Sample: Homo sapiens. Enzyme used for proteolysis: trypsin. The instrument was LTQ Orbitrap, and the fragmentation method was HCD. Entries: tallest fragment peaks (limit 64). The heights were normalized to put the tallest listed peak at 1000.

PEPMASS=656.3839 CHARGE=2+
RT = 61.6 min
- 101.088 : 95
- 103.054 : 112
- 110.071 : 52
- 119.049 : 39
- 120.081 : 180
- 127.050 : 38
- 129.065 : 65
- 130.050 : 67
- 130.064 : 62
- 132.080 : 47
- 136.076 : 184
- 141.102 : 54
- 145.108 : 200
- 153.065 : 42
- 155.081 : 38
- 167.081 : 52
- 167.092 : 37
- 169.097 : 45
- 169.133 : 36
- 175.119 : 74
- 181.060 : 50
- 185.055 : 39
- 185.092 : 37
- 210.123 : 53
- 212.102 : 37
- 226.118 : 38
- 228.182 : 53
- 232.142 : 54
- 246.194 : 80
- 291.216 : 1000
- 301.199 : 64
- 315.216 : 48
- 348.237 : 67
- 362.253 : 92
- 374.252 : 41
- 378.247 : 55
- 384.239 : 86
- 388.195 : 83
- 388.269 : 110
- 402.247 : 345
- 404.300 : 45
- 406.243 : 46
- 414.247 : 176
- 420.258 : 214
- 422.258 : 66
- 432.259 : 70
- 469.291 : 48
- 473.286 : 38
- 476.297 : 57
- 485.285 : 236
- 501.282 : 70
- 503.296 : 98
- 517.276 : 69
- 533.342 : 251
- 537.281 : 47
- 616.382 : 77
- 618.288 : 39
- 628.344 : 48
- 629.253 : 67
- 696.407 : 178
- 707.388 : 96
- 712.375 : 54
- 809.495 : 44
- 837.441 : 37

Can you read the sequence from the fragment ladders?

In neutral form, the 2+ precursor at m/z 656.3839 has a mass of 1310.753 Da.

In the y series, reading runs from the C-terminus and begins at water plus a proton (19.018):
y1 291.216: +272.198 = K(+144.10)
y2 420.258: +129.042 = E
y3 533.342: +113.084 = L/I
y4 696.407: +163.065 = Y
y5 809.495: +113.088 = L/I
The last y ion falls 502.27 short of MH+, which corresponds to an open gap

The b-ion series, read from the N-terminus, with a start of 1.007 (one proton):
b1 232.142: +231.135 = S with the terminal +144.10
b3 432.259: +200.117 = possibly L/I + S, or T + V (order not shown)
b4 503.296: +71.037 = A
b5 616.382: +113.086 = L/I

Putting the steps together: [+144.1021]-S(200.117 Da)ALYLEK[+144.1021]. This is not a full sequence. Leu and Ile weigh the same, so both are written L.

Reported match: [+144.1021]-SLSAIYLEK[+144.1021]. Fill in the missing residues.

200.117: LS, 200.116 by calculation
Total: 1310.769 Da calculated, 1310.753 Da from the precursor.

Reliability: fairly confident, 90%
Peaks accounted for: Imm-Y = 136.076, tag ion = 145.108, b1 = 232.142, y1 = 291.216, y2-18 = 402.247, b3-18 = 414.247, y2 = 420.258, b3 = 432.259, b4-18 = 485.285, b4 = 503.296, y3 = 533.342, b5 = 616.382, y4 = 696.407, y5 = 809.495